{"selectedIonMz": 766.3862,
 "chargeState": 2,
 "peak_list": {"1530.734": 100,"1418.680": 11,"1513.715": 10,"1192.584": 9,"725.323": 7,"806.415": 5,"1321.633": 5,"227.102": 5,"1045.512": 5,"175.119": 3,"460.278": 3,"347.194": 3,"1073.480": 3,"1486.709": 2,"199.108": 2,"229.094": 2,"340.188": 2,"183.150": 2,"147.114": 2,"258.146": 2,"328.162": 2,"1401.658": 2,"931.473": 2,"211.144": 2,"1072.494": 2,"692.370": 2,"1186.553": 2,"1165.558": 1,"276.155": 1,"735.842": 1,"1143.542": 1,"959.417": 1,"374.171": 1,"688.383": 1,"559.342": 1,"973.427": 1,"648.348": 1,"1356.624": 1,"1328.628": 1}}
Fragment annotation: 147.114 = y1; 183.150 = a2; 211.144 = b2; 258.146 = y2-H2O; 276.155 = y2; 340.188 = b3; 347.194 = y3; 374.171 = int(PEF); 460.278 = y4; 559.342 = y5; 688.383 = y6; 931.473 = y8; 973.427 = b8; 1045.512 = y9; 1072.494 = b9; 1192.584 = y10; 1321.633 = y11; 1401.658 = y12-NH3; 1418.680 = y12
Sequence: LPEFNNEEVLAEK
Estimated probability: 0.99
Runners-up: nothing close
Precursor error: +0.8 ppm
Share of listed intensity explained: 28%
Protein: Ubiquitin-protein ligase E3C (LOC113501769, A0A7E5WEE7)
Location: 1075-1087
Measured neutral mass: 1530.758 Da
Order not shown by the fragments: N6-E7

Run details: The study covers Spodoptera frugiperda and Trichoplusia ni. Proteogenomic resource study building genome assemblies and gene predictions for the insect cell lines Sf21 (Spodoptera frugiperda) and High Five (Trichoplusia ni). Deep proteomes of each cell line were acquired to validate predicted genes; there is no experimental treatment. Sample details: strain: High Five; material: cells; extract: tryptic peptides, high pH reversed-phase prefractionated; method: MaxQuant Andromeda peak list, HCD FTMS. Digestion was done with trypsin. Charge deconvolution was applied to those fragments whose charge was readable.